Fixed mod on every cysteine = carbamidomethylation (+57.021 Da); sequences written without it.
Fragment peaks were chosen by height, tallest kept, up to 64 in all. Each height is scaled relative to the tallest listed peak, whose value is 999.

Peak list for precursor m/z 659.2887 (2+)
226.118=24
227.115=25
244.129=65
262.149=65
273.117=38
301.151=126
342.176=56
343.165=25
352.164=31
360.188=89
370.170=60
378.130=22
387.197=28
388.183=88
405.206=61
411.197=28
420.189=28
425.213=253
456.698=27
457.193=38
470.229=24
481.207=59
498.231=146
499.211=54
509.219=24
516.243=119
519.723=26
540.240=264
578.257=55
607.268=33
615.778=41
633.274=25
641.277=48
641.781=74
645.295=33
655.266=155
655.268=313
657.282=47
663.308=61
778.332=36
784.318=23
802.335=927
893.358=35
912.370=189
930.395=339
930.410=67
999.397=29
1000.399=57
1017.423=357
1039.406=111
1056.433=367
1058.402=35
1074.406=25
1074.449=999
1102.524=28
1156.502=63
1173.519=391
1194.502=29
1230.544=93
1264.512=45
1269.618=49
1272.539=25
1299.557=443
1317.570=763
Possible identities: {"SGVGSQFDDYSR": "99%"}
Calculated mass: 1316.5633 Da | Cleavages seen: 10 of 11 | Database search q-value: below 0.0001
Annotation: y2 +SR 262.149; y3 +Y 425.213; y4 +D 540.240; y5 +D 655.268; y6 +F 802.335; y7 +Q 930.395; y8 +S 1017.423; y8++ 509.219; y9 +G 1074.449; y10 +V 1173.519; y11 +G 1230.544; y11++ 615.778; b3 +SGV 244.129; b4 +G 301.151; b5 +S 388.183; b6 +Q 516.243; b7 +F 663.308; b8 +D 778.332; b9 +D 893.358; b10 +Y 1056.433; y6-H2O 784.318; y7-H2O 912.370; y7-H2O++ 456.698; y7-NH3++ 457.193; y8-NH3 1000.399; y10-NH3 1156.502; y10-H2O++ 578.257; y11-NH3++ 607.268; b3-H2O 226.118; b5-H2O 370.170; b6-H2O 498.231; b6-NH3 499.211; b7-H2O 645.295; b10-NH3 1039.406; a5 360.188; precursor 1317.570; GSQ internal 273.117; FDD internal 378.130; GSQF internal 420.189

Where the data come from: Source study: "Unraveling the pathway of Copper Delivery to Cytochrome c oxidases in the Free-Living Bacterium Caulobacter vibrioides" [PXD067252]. Derived from Caulobacter vibrioides NA1000. The proteins underwent trypsin digestion. Acquisition instrument: timsTOF Pro.